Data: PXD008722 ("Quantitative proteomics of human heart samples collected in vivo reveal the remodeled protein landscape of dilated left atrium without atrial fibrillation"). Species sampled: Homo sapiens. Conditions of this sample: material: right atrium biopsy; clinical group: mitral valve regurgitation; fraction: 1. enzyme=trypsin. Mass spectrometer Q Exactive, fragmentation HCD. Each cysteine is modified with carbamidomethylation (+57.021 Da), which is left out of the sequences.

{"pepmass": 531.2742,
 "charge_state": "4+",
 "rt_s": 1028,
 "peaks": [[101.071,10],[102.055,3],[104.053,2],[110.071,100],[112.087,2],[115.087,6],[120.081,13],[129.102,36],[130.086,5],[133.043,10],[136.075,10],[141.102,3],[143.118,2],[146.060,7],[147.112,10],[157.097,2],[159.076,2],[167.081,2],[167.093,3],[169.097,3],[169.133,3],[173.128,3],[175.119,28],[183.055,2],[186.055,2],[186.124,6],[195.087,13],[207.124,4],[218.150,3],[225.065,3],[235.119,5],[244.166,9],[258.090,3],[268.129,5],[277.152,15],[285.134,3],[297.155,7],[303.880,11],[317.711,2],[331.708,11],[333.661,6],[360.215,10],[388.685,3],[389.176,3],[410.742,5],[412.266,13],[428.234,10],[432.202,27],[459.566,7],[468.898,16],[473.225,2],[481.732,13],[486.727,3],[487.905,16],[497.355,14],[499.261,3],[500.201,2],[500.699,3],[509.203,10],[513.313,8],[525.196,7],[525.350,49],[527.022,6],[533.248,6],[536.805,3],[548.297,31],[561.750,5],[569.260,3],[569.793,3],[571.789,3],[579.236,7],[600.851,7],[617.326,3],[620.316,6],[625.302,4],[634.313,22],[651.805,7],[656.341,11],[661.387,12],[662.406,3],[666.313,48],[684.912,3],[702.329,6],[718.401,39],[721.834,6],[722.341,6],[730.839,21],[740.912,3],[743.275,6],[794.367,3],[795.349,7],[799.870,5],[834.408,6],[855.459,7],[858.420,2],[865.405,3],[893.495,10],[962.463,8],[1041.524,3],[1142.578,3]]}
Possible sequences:
  RALALHGTCTGEHGIGMGKR, high
Modified residues: only the fixed ones
Chemical formula: C87H148N32O26S2
Error: -0.3 ppm
Intensity explained: 54%
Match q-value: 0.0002
Protein match: Probable D-lactate dehydrogenase, mitochondrial (LDHD, Q86WU2)
Residues: 454-473
Neutral mass: 2121.068 Da
Assigned peaks:
immonium E	102.055
immonium M	104.053
immonium H	110.071
immonium R-17	112.087
immonium C(cam)	133.043
GT internal	159.076
HG-28 internal	167.093
y(1)	175.119
GK internal	186.124
HG internal	195.087
b(6)(2+)	331.708
b(7)(2+)	360.215
b(8)(2+)	410.742
b(4)	412.266
y(8)(2+)	428.234
b(13)(3+)	468.898
b(14)(3+)	487.905
a(5)	497.355
b(5)	525.350
precursor-17(4+)	527.022
y(15)(3+)	533.248
y(5)	548.297
b(11)(2+)	569.793
y(11)(2+)	571.789
b(12)-18(2+)	625.302
b(12)(2+)	634.313
y(12)(2+)	651.805
y(6)	661.387
b(6)	662.406
y(13)(2+)	702.329
y(7)	718.401
y(14)-18(2+)	721.834
y(14)-18(2+) isotope	722.341
y(14)(2+)	730.839
y(8)	855.459
y(10)	1041.524
y(11)	1142.578